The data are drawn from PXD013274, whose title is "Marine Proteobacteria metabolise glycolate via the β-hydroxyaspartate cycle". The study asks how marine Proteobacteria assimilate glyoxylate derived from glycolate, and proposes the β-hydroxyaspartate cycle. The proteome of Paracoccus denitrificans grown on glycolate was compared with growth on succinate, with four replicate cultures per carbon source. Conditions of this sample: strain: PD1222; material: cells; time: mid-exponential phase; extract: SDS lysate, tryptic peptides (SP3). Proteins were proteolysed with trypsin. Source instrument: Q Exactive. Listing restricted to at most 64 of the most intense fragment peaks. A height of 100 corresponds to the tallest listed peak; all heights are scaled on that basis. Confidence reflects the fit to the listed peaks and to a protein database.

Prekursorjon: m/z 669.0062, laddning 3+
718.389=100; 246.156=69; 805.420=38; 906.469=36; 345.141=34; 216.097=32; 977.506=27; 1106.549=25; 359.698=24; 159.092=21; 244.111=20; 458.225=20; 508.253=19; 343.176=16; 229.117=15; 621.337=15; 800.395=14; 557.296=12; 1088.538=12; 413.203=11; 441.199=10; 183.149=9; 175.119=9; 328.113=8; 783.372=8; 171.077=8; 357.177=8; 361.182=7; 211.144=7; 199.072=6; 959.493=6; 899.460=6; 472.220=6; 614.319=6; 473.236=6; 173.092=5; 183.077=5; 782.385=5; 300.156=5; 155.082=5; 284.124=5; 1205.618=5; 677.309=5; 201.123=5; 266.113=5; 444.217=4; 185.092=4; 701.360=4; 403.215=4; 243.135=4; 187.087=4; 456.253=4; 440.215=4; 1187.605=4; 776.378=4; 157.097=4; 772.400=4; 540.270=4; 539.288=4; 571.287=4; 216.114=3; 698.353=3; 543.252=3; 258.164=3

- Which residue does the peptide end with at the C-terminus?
  Arginine, written R.

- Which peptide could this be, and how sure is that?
  TNELVGWVEATSPLFDAR
Chance of being right: 99%

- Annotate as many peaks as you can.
  155.08: int. AT-H2O | 157.10: int. VG | 159.09: imm. W | 173.09: int. AT | 175.12: y1 | 183.15: int. PL-CO | 185.09: int. SP | 199.07: b2-NH3 | 201.12: int. VE-CO | 211.14: int. PL | 216.10: b2 | 229.12: int. VE | 243.14: int. EL | 246.16: y2 | 300.16: int. VEA | 328.11: b3-NH3 | 343.18: y3-H2O | 345.14: b3 | 357.18: int. NEL | 359.70: y6++ | 361.18: y3 | 403.22: y7++ | 440.22: b4-H2O | 441.20: b4-NH3 | 458.23: b4 | 472.22: int. GWVE | 473.24: int. PLFD | 508.25: y4 | 539.29: b5-H2O | 540.27: b5-NH3 | 557.30: b5 | 614.32: b6 | 621.34: y5 | 701.36: y6-NH3 | 718.39: y6 | 772.40: a7 | 782.39: b7-H2O | 783.37: b7-NH3 | 800.40: b7 | 805.42: y7 | 899.46: b8 | 906.47: y8 | 959.49: y9-H2O | 977.51: y9 | 1088.54: y10-H2O | 1106.55: y10 | 1187.61: y11-H2O | 1205.62: y11